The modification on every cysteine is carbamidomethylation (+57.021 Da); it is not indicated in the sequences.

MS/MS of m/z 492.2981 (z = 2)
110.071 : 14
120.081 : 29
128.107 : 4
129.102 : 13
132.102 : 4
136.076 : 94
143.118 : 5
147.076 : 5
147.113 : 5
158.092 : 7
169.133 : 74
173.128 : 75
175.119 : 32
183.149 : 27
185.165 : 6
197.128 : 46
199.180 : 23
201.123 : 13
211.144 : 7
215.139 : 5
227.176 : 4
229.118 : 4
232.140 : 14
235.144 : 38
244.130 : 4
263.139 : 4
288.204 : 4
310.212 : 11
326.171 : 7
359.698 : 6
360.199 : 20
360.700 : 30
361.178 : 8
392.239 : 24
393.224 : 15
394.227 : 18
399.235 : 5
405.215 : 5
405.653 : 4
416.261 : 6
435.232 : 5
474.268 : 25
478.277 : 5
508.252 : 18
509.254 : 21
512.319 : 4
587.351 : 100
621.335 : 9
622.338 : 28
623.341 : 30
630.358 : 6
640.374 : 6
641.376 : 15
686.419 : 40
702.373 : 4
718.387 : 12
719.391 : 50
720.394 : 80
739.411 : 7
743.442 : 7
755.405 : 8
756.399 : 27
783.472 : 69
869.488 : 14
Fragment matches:
158.092 y1-NH3
173.128 a2
175.119 y1
201.123 b2
232.140 y2
310.212 internal IPV
392.239 y7 2+
474.268 y4
587.351 y5
686.419 y6
783.472 y7
Proposed peptide: SIPVLLEGR [99%]
Calculated monoisotopic mass: 982.5811 Da | Matched intensity: 31% | Bonds covered: 6 of 8 | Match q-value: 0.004 | From protein: ATP-dependent RNA helicase (DDX31, A0AAA9RRF7) | Protein positions: 163-171 | Precursor neutral mass: 982.582 Da | Specificity: one end was not made by the enzyme

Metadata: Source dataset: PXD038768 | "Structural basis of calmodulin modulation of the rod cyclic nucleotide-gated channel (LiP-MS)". The biological source of the sample is Bos taurus. Limited proteolysis coupled to mass spectrometry (LiP-MS) was used to map structural changes in the rod cyclic nucleotide-gated channel when it binds calmodulin, directly in native bovine rod outer segment membranes. Membrane suspensions were incubated with increasing amounts of calmodulin (0-3 ug) and briefly digested with proteinase K (LiP), or mock-treated with water as trypsin-only controls, in quadruplicates. Experimental condition: material: rod outer segment membranes. Digestion: trypsin. The instrument in this experiment was Orbitrap Exploris 480; ions were fragmented by HCD.